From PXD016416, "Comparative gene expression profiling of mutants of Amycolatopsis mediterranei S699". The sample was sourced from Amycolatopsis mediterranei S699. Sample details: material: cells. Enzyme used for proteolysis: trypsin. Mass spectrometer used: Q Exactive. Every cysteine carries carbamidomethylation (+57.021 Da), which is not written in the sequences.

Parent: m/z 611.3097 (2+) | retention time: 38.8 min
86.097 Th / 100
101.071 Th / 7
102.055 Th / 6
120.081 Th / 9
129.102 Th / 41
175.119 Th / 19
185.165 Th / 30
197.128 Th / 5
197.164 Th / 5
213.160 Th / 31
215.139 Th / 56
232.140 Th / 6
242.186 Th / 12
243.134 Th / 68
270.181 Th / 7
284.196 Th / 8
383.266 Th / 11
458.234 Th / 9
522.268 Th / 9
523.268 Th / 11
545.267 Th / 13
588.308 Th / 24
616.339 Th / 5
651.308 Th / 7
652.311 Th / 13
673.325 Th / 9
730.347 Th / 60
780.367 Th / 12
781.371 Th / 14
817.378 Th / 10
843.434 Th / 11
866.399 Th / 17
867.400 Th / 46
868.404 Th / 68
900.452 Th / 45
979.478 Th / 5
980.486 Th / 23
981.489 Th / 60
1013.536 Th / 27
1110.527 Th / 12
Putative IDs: {"LEISQEFAER": "firm, 99%"}
Monoisotopic mass: 1220.6037 Da | Intensity explained: 37% | Protein: Fe-S cluster assembly ATP-binding protein (RAM_14390, A0A9R0U870) | Protein's organism: Amycolatopsis mediterranei | Order not fixed by the main ion series: L1-E2, S4-Q5, F7-E9
Peak annotations:
175.119	y1
522.268	y4
651.308	y5
866.399	y7
979.478	y8
243.134	b2
900.452	b8-H2O
215.139	a2
86.097	immonium L/I
101.071	immonium Q
102.055	immonium E
120.081	immonium F